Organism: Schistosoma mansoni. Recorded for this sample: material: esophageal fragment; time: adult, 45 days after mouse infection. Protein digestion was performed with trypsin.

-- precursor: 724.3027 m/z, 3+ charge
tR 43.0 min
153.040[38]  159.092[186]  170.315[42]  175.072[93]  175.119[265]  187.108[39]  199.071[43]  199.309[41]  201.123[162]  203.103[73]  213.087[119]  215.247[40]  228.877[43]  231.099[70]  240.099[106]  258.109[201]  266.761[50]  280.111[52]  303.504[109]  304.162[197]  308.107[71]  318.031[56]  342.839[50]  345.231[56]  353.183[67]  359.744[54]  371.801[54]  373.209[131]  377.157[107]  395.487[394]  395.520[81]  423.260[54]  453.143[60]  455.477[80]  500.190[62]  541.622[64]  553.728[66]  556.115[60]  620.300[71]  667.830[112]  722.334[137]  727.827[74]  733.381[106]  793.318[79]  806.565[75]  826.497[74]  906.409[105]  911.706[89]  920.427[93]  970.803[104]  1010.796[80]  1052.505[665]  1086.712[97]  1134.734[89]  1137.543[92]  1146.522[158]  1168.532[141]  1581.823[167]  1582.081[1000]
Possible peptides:
- SSTEEC(+57.02)FYDPDKC(+57.02)EYIK [60%]
Peak labels:
| m/z | ion |
|---|---|
| 175.07 | b2 |
| 258.11 | b3-H2O |
| 423.26 | y3 |
| 1052.51 | y8 |